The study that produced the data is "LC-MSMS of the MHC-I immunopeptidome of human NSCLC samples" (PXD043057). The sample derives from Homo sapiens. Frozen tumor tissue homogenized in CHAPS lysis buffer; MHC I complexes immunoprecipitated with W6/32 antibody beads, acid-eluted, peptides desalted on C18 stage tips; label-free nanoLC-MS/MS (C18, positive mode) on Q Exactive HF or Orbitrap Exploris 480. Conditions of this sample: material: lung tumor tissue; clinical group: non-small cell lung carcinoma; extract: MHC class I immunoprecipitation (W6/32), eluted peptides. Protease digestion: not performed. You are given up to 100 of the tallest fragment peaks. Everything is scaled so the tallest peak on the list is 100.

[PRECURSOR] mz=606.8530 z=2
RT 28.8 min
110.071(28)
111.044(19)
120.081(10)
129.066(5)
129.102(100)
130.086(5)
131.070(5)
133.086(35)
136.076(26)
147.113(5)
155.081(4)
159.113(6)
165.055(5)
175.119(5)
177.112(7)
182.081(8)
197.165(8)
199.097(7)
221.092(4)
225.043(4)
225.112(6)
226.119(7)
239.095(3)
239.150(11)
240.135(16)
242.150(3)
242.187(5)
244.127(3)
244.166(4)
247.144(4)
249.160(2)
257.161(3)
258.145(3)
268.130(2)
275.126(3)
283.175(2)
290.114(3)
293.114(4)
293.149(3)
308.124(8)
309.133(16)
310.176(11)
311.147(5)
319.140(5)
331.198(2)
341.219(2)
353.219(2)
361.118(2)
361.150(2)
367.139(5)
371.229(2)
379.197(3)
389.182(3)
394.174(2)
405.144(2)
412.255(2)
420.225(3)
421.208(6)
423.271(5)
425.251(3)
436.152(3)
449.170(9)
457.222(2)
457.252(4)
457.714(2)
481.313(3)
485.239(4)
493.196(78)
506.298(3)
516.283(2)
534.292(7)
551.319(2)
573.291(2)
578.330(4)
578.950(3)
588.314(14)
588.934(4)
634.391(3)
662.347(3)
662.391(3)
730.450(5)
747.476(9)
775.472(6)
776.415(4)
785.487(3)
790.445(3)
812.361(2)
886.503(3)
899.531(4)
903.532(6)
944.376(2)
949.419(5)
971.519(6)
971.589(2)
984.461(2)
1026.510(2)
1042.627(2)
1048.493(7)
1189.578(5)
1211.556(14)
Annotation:
  182.081 y1
  310.176 y2
  551.319 y4
  971.519 y7
  242.187 b2
  662.391 b5
  775.472 b6
  903.532 b7
  293.149 y2-NH3
  420.225 y3-H2O
  421.208 y3-NH3
  534.292 y4-NH3
  481.313 b4-H2O
  886.503 b7-NH3
  634.391 a5
  747.476 a6
  136.076 imm. Y
Rank 1: KIKEYIQKY (90%)
Precursor error: +0.0 ppm | Intensity explained: 15% | Protein: Ubiquitin-conjugating enzyme E2 H (UBE2H, P62256) | Order not shown by the fragments: K1-I2, K3-Y5